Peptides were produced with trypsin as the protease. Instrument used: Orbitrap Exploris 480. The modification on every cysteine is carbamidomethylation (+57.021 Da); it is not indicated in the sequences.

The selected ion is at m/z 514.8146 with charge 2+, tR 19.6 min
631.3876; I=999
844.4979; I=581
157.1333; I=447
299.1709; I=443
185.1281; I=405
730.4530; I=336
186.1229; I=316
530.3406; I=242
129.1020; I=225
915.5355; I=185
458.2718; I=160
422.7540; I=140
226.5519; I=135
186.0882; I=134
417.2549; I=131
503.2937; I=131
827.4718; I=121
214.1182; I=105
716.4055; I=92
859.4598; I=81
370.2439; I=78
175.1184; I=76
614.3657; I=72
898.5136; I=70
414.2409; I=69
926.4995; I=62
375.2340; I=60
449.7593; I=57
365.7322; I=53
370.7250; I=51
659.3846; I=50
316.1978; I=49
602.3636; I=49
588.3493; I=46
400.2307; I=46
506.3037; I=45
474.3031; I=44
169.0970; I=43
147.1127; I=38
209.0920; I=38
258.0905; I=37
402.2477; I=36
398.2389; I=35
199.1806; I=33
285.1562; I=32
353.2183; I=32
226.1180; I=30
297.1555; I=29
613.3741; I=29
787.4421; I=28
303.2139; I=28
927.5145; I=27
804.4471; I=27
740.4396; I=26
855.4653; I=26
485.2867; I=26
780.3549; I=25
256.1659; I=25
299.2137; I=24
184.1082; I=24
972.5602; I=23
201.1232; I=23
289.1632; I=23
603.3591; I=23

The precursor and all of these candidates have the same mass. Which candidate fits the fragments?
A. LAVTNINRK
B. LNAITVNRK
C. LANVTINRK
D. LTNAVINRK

C, LANVTINRK.

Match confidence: 0.99
Peak annotations: 631.3876 -> y5, 844.4979 -> y7, 157.1333 -> a2, 299.1709 -> b3, 185.1281 -> b2, 730.4530 -> y6, 186.1229 -> internal NV-28, 530.3406 -> y4, 129.1020 -> y1-18, 915.5355 -> y8, 458.2718 -> y8^2, 422.7540 -> y7^2, 186.0882 -> internal AN, 417.2549 -> y3, 827.4718 -> y7-17, 214.1182 -> internal NV, 370.2439 -> a4, 614.3657 -> y5-17, 898.5136 -> y8-17, 414.2409 -> y7-17^2, 449.7593 -> y8-17^2, 365.7322 -> y6^2, 316.1978 -> y5^2, 400.2307 -> y3-17, 506.3037 -> prec-17^2, 147.1127 -> y1, 398.2389 -> b4, 285.1562 -> internal ANV, 613.3741 -> y5-18, 303.2139 -> y2, 201.1232 -> internal VT